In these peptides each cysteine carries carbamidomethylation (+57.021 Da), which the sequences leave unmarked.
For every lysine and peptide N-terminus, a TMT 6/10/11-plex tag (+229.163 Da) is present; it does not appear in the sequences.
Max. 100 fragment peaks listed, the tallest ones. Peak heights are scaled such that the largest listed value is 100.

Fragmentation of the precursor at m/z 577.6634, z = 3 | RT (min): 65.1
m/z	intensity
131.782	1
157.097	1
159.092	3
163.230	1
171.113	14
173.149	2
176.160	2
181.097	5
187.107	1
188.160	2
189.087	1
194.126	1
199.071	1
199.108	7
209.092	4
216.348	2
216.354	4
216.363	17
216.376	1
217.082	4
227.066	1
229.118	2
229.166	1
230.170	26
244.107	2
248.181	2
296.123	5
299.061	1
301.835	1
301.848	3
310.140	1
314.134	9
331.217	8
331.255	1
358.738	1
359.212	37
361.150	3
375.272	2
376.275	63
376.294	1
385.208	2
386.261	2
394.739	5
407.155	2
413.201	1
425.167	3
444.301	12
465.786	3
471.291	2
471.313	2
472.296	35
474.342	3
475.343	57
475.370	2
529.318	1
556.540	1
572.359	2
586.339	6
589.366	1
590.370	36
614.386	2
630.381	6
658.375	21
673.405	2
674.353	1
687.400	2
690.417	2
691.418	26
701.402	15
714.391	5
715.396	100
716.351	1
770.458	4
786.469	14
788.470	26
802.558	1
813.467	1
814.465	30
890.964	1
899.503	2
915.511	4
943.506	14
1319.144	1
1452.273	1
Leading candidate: EIWGVEPTDVK (0.99)
Molecular formula: C74[13C]8H129N15[15N]2O23
Precursor mass error: +1.6 ppm
Intensity explained: 83%
Backbone bonds with an ion: 10 of 10
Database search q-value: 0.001
Protein: Alpha-1,4 glucan phosphorylase (Pyg, A0A4P2VS78)
Residues: 825-835
Residues whose order the peaks leave open: none
Explained peaks:
- internal-GV, 157.097
- imm(W), 159.092
- internal-PT-CO, 171.113
- internal-PT-H2O, 181.097
- internal-TD-CO, 189.087
- internal-TD-H2O, 199.071
- internal-PT, 199.108
- internal-TD, 217.082
- internal-VE, 229.118
- whole tag, 230.170
- internal-WG, 244.107
- internal-PTD-H2O, 296.123
- internal-PTD, 314.134
- a1, 331.217
- b1, 359.212
- y1, 376.275
- y5^2, 394.739
- internal-PTDV, 413.201
- a2, 444.301
- b2, 472.296
- y2, 475.343
- y3-H2O, 572.359
- y3, 590.370
- a3, 630.381
- b3, 658.375
- y4-H2O, 673.405
- a4, 687.400
- y4, 691.418
- b4, 715.396
- y5-H2O, 770.458
- a5, 786.469
- y5, 788.470
- b5, 814.465
- y6-H2O, 899.503
- a6, 915.511
- b6, 943.506

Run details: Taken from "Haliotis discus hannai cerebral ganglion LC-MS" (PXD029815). Source species: Haliotis discus hannai. Digestion was done with trypsin. Precursors were fragmented using HCD; instrument: LTQ FT.